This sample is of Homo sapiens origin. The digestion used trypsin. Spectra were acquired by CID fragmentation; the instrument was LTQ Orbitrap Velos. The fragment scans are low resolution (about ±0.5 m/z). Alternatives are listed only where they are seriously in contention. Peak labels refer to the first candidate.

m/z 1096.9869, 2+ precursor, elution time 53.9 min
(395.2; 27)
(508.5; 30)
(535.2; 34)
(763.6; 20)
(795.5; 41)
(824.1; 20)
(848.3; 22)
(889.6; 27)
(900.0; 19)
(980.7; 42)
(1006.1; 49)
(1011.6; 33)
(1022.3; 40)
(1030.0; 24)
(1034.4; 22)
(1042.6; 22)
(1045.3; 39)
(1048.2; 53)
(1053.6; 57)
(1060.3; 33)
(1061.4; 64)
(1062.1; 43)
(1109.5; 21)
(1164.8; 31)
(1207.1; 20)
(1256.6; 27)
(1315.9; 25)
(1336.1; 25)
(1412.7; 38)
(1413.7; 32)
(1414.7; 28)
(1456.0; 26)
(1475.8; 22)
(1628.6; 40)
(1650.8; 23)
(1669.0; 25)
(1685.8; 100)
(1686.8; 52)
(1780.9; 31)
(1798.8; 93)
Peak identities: 535.2 -> y5; 795.5 -> y7 +FL; 1011.6 -> y9 +ES; 1412.7 -> y12 +SAY(ph); 1628.6 -> y14 +SE; 1685.8 -> y15 +G; 1798.8 -> y16 +I; 900.0 -> y16^2+; 1053.6 -> y19^2+ +PPL; 395.2 -> b4; 508.5 -> b5 +I; 763.6 -> b8-H2O; 1413.7 -> y12 isotope; 1686.8 -> y15 isotope
Proposed sequence: SPPLIGSESAY(ph)ESFLSADDK (confidence 70%); SPPLIGSES(ph)AYESFLSADDK (confidence 20%)
These differ only in where the modification sits.
Protein: Microtubule-associated protein 1B (MAP1B, P46821)
Protein's organism: Homo sapiens
Neutral mass: 2191.959 Da